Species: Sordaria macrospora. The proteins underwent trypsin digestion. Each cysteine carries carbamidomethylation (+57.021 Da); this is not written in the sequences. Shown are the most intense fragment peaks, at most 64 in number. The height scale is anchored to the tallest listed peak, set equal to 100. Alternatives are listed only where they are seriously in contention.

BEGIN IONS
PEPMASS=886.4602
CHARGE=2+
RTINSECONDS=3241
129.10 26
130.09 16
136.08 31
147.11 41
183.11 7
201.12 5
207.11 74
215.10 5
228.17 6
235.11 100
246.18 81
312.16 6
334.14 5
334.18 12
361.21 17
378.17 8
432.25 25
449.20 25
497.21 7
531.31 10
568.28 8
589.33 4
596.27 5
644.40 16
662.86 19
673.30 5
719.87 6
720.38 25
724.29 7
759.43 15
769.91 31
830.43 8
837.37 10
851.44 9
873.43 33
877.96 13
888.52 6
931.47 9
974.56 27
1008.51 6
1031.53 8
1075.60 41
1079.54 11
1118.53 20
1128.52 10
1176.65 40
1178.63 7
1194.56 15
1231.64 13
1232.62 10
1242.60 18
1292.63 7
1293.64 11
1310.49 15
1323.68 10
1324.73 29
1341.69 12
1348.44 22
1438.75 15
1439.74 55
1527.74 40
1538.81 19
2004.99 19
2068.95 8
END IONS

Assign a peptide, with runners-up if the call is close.
AYVDFTTSKDLVADVK
Probability correct: 0.99

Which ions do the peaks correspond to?
235.11 is b2, 246.18 is y2, 207.11 is a2, 1075.60 is y10, 147.11 is y1, 1176.65 is y11, 136.08 is imm(Y), 974.56 is y9, 129.10 is y1-H2O, 432.25 is y4, 449.20 is b4, 361.21 is y3, 644.40 is y6, 130.09 is y1-NH3, 759.43 is y7, 1438.75 is y13, 877.96 is parent-NH3^2, 334.18 is b3, 531.31 is y5, 1128.52 is b10, 378.17 is int YVD, 568.28 is a5, 228.17 is y2-H2O, 719.87 is y13^2, 596.27 is b5, 215.10 is int VD

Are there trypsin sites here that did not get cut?
1 missed: after K9.

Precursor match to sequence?
theoretical_mz=886.4593; error=+1.1 ppm.